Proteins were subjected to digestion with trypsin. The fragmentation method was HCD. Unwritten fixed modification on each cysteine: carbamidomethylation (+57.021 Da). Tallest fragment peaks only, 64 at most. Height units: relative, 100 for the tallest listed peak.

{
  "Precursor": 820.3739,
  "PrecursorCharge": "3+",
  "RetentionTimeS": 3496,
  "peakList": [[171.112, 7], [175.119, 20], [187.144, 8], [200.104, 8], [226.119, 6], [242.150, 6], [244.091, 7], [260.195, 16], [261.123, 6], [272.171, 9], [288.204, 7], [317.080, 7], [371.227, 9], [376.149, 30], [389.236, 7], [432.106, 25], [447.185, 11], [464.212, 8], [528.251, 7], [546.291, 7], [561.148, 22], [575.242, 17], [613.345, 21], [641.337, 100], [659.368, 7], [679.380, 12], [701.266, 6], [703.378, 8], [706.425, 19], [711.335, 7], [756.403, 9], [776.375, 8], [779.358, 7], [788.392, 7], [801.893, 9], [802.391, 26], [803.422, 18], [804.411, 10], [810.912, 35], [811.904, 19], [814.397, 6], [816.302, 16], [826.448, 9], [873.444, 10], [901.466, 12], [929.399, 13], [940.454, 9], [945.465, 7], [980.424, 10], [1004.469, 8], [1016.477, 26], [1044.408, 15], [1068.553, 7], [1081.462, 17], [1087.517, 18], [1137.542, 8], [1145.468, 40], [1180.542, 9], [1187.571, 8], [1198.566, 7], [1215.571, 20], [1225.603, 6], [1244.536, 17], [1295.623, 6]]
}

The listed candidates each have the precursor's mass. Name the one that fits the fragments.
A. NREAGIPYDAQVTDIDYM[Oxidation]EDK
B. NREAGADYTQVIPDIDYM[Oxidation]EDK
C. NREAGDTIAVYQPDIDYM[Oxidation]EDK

Answer: A

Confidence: confident
Labelled peaks: 242.150 internal-AGI; 376.149 internal-PYD; 447.185 internal-PYDA; 528.251 b5; 575.242 internal-PYDAQ; 613.345 a6; 641.337 b6; 816.302 y6; 901.466 b8; 929.399 y7; 980.424 y8-CH4SO; 1016.477 b9; 1044.408 y8; 1081.462 y9-CH4SO; 1087.517 b10; 1145.468 y9; 1180.542 y10-CH4SO; 1198.566 b11-NH3; 1215.571 b11; 1244.536 y10